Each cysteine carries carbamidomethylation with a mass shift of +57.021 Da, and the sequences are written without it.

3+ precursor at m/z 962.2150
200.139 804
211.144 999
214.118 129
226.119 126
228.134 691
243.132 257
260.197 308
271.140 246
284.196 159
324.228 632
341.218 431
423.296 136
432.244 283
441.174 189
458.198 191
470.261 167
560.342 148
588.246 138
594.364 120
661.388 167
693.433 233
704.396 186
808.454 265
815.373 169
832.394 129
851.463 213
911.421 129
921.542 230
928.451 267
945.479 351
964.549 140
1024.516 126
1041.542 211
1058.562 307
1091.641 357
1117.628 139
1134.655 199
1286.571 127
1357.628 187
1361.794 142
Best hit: not identified

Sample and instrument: The protein sample was treated with trypsin for digestion. Fragmentation method: HCD.